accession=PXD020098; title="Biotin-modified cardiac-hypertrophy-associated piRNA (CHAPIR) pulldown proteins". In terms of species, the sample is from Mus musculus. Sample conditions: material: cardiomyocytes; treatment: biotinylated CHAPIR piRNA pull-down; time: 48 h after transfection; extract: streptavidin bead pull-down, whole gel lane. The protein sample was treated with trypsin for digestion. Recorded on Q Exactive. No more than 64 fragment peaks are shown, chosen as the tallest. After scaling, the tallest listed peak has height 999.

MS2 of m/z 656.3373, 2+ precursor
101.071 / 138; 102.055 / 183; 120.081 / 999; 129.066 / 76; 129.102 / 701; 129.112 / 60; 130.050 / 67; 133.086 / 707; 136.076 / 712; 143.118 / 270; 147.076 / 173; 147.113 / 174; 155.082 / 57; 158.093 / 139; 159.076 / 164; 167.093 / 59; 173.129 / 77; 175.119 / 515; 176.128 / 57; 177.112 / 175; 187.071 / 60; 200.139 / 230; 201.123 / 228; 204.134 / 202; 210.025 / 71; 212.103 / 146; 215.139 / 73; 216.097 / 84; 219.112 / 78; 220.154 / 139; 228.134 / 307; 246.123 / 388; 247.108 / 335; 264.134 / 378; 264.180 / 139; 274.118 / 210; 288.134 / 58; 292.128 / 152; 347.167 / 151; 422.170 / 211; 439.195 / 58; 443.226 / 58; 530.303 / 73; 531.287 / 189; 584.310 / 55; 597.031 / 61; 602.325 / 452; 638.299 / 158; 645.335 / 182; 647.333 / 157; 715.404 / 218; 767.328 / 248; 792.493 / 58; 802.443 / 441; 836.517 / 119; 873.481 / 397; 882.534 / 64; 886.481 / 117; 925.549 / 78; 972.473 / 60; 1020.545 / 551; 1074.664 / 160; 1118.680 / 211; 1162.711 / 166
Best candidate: QYFASIAAIGDR [99%]
Mods: none | Chemical formula: C59H90N16O18 | Calculated monoisotopic mass: 1310.6619 Da | Backbone bonds with an ion: 8 of 11 | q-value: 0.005 | Protein: Myosin-6 (Myh6, Q02566) | Protein positions: 193-204 | Taxon: Mus musculus | Observed mass: 1310.660 Da | Residues whose order the peaks leave open: Q1-Y2, A8-I9, G10-D11
Assigned peaks: immonium F (120.081), immonium Y (136.076), y(10) (1020.545), y(1) (175.119), y(6) (602.325), y(8) (802.443), y(9) (873.481), a(2) (264.134), internal SI (201.123), y(7) (715.404), b(3)-NH3 (422.170), b(2)-H2O (274.118), y(5) (531.287), internal AS (159.076), parent-H2O(2+) (647.333), b(2) (292.128), y(3) (347.167), y(1)-NH3 (158.093), a(1) (101.071), internal FA (219.112), internal SI-CO (173.129), immonium R (129.112), b(3) (439.195), y(4)-NH3 (443.226), y(6)-H2O (584.310)